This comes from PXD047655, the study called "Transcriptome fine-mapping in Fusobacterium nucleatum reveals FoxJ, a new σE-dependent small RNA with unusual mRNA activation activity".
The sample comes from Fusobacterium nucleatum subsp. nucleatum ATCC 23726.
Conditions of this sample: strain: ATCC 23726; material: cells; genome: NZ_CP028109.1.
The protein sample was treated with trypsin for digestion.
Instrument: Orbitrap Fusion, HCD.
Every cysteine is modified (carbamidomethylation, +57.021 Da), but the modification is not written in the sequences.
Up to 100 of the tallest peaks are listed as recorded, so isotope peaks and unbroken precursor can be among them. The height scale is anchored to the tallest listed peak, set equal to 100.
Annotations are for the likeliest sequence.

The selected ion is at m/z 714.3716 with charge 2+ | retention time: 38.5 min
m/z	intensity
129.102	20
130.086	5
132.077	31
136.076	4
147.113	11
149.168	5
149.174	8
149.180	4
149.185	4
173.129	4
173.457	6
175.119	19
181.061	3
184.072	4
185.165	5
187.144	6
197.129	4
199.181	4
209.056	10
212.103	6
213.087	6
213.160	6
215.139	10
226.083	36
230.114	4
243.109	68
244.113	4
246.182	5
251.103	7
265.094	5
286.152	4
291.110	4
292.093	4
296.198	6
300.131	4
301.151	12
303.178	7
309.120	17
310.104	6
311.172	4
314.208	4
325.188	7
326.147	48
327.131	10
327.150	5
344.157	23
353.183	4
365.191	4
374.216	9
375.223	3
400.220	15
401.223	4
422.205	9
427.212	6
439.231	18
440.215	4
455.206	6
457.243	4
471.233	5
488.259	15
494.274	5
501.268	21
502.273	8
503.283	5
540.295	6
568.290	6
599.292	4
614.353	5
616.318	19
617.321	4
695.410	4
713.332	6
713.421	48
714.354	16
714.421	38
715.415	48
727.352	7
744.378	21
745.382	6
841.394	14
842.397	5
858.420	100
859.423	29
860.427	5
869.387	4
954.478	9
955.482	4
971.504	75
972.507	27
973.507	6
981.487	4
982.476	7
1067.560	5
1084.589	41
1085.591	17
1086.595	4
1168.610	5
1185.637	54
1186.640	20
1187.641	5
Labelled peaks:
- 175.119: y(1)
- 303.178: y(2)
- 374.216: y(3)
- 488.259: y(4)
- 616.318: y(5)
- 744.378: y(6)
- 858.420: y(7)
- 971.504: y(8)
- 1084.589: y(9)
- 1185.637: y(10)
- 243.109: b(2)
- 344.157: b(3)
- 457.243: b(4)
- 286.152: y(2)-NH3
- 471.233: y(4)-NH3
- 599.292: y(5)-NH3
- 727.352: y(6)-NH3
- 841.394: y(7)-NH3
- 954.478: y(8)-NH3
- 1067.560: y(9)-NH3
- 1168.610: y(10)-NH3
- 226.083: b(2)-NH3
- 326.147: b(3)-H2O
- 327.131: b(3)-NH3
- 439.231: b(4)-H2O
- 440.215: b(4)-NH3
- 187.144: internal-TL-CO
- 197.129: internal-TL-H2O
- 212.103: internal-QT-H2O
- 215.139: internal-TL
- 230.114: internal-QT
- 244.113: b(2) isotope
- 327.150: b(3)-H2O isotope
- 617.321: y(5) isotope
- 745.382: y(6) isotope
- 842.397: y(7)-NH3 isotope
- 859.423: y(7) isotope
- 860.427: y(7) 2nd isotope
- 955.482: y(8)-NH3 isotope
- 972.507: y(8) isotope
- 973.507: y(8) 2nd isotope
- 1085.591: y(9) isotope
- 1086.595: y(9) 2nd isotope
- 1186.640: y(10) isotope
- 1187.641: y(10) 2nd isotope
Putative peptide: NQTLINQQNAQR
Confidence in the match: almost certain
Modifications: none; Cleavages seen: 10 of 11; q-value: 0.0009; From protein: Uncharacterized protein (HMPREF0397_0082, D5RA47); Position in protein: 23-34; Taxon: Fusobacterium nucleatum; Neutral mass: 1426.729 Da; Order taken from the database: N1-Q2